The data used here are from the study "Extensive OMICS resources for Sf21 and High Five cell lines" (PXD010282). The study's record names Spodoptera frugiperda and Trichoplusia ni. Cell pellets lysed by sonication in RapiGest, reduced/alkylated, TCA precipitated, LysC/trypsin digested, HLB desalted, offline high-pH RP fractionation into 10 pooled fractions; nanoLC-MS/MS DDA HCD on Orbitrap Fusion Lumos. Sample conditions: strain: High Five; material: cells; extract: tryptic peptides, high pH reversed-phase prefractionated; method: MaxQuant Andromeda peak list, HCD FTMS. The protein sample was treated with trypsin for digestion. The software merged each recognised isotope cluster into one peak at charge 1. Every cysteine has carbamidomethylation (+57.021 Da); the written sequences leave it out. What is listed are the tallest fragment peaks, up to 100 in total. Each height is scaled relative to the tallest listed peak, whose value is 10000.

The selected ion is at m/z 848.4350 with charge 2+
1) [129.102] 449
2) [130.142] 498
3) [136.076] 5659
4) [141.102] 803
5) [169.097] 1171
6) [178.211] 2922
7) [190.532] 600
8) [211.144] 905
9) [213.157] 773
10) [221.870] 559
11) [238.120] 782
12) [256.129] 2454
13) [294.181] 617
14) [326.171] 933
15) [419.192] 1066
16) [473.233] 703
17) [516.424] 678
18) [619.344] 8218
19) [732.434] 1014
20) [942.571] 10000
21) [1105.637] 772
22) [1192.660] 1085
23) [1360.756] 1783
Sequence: DGYPASYPILPLDFK [99%]
Modifications: none
Chemical formula: C82H118N16O23
Calculated monoisotopic mass: 1694.8556 Da
Precursor error: -0.1 ppm
Explained intensity: 85%
Backbone bonds with an ion: 7 of 14
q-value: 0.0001
Species: Trichoplusia ni
Assignments:
| m/z | ion |
|---|---|
| 129.102 | y1-H2O |
| 136.076 | immonium Y |
| 141.102 | PA-CO internal |
| 169.097 | PA internal |
| 211.144 | PI internal |
| 238.120 | PAS-H2O internal |
| 256.129 | PAS internal |
| 294.181 | y2 |
| 326.171 | PLD internal |
| 419.192 | YPAS internal |
| 619.344 | y5 |
| 732.434 | y6 |
| 942.571 | y8 |
| 1105.637 | y9 |
| 1192.660 | y10 |
| 1360.756 | y12 |